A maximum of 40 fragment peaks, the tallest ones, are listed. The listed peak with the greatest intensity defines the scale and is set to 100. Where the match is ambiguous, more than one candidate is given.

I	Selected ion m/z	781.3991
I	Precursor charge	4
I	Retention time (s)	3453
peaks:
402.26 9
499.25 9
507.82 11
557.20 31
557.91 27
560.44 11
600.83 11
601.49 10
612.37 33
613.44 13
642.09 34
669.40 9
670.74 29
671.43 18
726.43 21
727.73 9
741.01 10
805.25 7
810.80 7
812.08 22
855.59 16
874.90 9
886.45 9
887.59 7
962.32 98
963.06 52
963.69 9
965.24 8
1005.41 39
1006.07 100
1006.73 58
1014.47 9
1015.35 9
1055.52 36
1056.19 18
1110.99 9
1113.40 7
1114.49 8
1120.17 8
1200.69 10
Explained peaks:
y18++ 962.32
y18+++ 642.09
y19++ 1005.41
y19+++ 670.74
y20++ 1055.52
b2+ 402.26
b3+ 499.25
b4+ 612.37
b5+ 669.40
b6+ 726.43
b7+ 886.45
b8+ 1014.47
b8++ 507.82
b9+ 1113.40
b10+ 1200.69
b10++ 600.83
b4+ iso1 613.44
Match: [TMT6plex]-GDPLGGC[Carbamidomethyl]QVSPEGYAHLTHLLMGLASGR - 90%
Modifications: a TMT 6/10/11-plex tag on the N-terminus and carbamidomethylation on C7 | Backbone bonds with an ion: 9 of 27 | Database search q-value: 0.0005 | Protein: Protein deacetylase HDAC6 (HDAC6, Q9UBN7) | Protein positions: 746-773 | Species: Homo sapiens | Observed mass: 3121.567 Da | Order taken from the database: G1-D2, P11-R28

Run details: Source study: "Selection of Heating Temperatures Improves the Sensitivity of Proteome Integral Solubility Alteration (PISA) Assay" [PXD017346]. organism=Homo sapiens. The sample: material: cell line lysate. Digestion was done with trypsin. The peptide ions were fragmented by CID; the mass spectrometer was Orbitrap Fusion. Fragment m/z values are accurate only to about 0.5.